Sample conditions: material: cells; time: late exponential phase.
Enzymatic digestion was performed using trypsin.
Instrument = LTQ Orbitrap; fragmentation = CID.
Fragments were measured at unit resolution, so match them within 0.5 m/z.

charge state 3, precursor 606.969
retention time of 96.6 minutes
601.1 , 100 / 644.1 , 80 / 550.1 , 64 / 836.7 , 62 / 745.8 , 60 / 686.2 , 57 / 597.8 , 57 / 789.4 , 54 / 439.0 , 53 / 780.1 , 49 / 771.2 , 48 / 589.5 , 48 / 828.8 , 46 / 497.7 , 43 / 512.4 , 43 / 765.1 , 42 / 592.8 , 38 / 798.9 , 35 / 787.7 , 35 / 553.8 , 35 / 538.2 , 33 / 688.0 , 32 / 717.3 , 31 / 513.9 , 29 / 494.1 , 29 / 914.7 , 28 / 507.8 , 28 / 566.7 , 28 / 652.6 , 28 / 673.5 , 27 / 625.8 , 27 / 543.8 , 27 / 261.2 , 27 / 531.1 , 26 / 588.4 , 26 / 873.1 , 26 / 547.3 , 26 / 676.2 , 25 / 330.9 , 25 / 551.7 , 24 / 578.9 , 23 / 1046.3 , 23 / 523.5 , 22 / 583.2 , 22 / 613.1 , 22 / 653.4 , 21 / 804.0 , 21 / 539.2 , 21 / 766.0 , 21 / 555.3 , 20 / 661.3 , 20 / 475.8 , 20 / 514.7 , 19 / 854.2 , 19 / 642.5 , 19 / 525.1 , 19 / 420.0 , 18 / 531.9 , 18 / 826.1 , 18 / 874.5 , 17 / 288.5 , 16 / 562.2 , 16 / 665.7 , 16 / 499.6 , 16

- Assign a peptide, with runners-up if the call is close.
  QLSGEEIADAVMKGENK (confidence 99%)

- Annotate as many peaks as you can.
  261.2  y2
439.0  y8(2+)
588.4  y11(2+)
717.3  y13(2+)
745.8  y14(2+)
497.7  y14(3+)
789.4  y15(2+)
507.8  b10(2+)
780.1  b15(2+)
644.1  b6 or y12-18(2+)
601.1  prec-18(3+)

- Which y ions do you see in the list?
  y2, y8, y11, y13, y14 and y15.

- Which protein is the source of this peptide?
  2-oxoacid:acceptor oxidoreductase subunit alpha (CPZ25_016880, A0A4P9CBB2), residues 541 to 557.